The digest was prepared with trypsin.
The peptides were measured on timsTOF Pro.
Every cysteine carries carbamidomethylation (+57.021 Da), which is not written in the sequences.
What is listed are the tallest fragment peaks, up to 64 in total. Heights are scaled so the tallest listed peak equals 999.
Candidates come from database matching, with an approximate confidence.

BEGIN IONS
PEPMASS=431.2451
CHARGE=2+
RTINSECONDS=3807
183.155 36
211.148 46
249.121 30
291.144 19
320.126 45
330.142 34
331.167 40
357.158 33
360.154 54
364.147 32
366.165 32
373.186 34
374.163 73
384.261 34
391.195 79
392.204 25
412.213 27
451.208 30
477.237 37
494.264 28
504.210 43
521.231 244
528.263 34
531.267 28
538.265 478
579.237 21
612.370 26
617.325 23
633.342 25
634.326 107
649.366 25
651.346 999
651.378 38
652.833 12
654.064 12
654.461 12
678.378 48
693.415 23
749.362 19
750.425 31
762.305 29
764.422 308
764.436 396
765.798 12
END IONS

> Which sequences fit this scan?
PIIFTDR (0.95)

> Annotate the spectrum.
391.20 = y3 +TDR, 538.27 = y4 +F, 651.35 = y5 +I, 764.44 = y6 +I, 211.15 = b2 +PI, 373.19 = y3-H2O, 633.34 = y5-H2O, 634.33 = y5-NH3, 477.24 = internal IFTD